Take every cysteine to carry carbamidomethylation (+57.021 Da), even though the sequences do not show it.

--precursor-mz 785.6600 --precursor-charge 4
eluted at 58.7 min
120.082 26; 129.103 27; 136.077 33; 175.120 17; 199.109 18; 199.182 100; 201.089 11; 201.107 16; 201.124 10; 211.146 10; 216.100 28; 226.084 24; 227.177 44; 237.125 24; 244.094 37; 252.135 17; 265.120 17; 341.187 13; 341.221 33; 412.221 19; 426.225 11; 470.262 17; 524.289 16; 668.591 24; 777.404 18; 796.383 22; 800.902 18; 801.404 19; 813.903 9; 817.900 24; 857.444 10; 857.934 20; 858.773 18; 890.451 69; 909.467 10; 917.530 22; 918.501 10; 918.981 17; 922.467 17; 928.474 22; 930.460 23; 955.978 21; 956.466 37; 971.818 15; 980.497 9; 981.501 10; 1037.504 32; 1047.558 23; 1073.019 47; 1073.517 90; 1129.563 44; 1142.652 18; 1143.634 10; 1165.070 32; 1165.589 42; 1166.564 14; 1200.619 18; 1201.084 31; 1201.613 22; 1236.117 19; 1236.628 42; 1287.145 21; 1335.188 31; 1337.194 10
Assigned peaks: 199.182: a2 | 227.177: b2 | 341.221: b3 | 136.077: immonium Y | 1335.188: y26++ | 120.082: immonium F | 412.221: PTAAA internal | 1200.619: y23++ | 470.262: b4 | 918.981: y17-NH3++ | 918.501: y17-H2O++
Peptide call: IINEPTAAAIAYGLDKGGQGERHVLIFDLG as its M+1 isotope, probability 0.35; IINEPTAAAIAYGLDKGGQ(+0.98)GERHVLIFDLG, probability 0.25
Measured neutral mass: 3138.611 Da (M+1 peak)

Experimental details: This sample is of Homo sapiens origin. Method used for fragmentation: HCD.